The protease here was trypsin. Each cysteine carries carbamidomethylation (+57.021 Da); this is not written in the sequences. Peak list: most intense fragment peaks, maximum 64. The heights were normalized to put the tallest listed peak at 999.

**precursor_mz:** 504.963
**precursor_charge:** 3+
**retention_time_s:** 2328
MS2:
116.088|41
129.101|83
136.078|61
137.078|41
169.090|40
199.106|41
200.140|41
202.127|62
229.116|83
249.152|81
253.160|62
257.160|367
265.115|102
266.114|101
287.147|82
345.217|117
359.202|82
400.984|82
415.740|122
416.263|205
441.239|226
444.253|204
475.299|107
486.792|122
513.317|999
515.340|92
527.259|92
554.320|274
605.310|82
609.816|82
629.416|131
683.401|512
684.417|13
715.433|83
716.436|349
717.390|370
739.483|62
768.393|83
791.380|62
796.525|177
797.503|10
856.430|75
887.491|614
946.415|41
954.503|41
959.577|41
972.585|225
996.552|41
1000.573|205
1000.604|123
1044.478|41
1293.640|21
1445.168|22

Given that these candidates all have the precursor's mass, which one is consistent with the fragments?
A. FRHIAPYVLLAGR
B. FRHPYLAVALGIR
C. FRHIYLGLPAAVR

Final answer: C, FRHIYLGLPAAVR. For the b and y ions, the match counts are 5 for A, 2 for B and 13 for C.

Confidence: high
Explained peaks: 136.078 imm. Y, 257.160 y(5)++, 287.147 b(2)-NH3, 359.202 b(5)++, 415.740 b(6)++, 416.263 y(4), 441.239 b(3), 444.253 b(7)++, 513.317 y(5), 554.320 b(4), 683.401 y(12)++, 717.390 b(5), 887.491 b(7), 959.577 y(9), 972.585 a(8), 1000.573 b(8)